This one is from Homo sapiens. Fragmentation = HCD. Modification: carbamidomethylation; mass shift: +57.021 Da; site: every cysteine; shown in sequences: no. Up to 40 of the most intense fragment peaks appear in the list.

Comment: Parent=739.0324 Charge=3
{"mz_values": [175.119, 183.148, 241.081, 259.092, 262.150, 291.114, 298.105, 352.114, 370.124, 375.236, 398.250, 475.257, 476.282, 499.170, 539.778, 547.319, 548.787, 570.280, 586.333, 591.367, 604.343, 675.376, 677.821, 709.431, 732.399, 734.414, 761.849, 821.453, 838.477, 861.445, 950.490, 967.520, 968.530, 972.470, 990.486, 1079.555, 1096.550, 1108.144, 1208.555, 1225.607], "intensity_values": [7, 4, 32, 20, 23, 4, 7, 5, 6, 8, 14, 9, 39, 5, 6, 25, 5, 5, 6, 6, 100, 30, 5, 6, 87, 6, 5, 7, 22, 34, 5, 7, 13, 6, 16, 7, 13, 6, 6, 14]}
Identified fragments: 175.119 y1; 241.081 internal EE-H2O; 259.092 internal EE; 262.150 y2; 375.236 y3; 398.250 b3; 475.257 b8-H2O++; 476.282 y4; 539.778 b9-H2O++; 547.319 y5; 548.787 b9++; 570.280 internal PLTEE; 586.333 y6-H2O; 591.367 b5-NH3; 604.343 y6; 675.376 y7; 677.821 b11++; 709.431 b6; 732.399 y8; 761.849 b13-H2O++; 821.453 b7-NH3; 838.477 b7; 861.445 y9; 950.490 b8-NH3; 967.520 b8; 972.470 y10-H2O; 990.486 y10; 1096.550 b9; 1225.607 b10
Rank 1: QLRPLTEEEEEEGAGATLSR - almost certain
Mass error: -0.5 ppm; Matched intensity: 89%; Bond coverage: 15 of 19; Species: Homo sapiens; Measured neutral mass: 2214.075 Da